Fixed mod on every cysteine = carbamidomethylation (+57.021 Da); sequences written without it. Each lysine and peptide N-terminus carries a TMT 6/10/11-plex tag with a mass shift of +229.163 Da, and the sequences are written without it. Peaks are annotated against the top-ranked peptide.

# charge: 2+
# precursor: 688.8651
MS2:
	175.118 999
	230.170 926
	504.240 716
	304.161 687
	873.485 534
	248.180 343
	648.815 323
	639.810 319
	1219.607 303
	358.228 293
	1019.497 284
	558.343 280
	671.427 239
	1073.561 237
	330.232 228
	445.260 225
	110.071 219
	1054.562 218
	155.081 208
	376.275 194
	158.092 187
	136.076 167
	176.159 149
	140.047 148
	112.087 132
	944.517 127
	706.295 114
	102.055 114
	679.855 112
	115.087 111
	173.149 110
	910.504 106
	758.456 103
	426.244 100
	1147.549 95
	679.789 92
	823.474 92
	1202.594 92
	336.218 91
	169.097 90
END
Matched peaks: 175.118: y1, 304.161: y2, 504.240: y4, 706.295: y6, 1019.497: y9, 358.228: b1, 445.260: b2, 558.343: b3, 671.427: b4, 758.456: b5, 873.485: b6, 944.517: b7, 1073.561: b8, 1202.594: b9, 158.092: y1-NH3, 330.232: a1, 679.855: p-H2O 2+, 102.055: E immonium, 112.087: R-NH3 immonium, 230.170: tag ion
Proposed peptide: QSLISDAEER, 99%
PTMs: only the fixed ones
Elemental formula: C54[13C]4H98N15[15N]O22
Monoisotopic mass: 1375.7146 Da
Bonds covered: 9 of 9
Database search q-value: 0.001
Observed mass: 1375.716 Da
Peptide ends: one end was not made by the enzyme
Order not shown by the fragments: none

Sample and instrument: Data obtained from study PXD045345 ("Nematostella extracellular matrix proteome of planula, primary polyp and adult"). Organism: Nematostella vectensis. Recorded for this sample: material: decellularized mesoglea (extracellular matrix). Digested with trypsin. Which instrument? Q Exactive.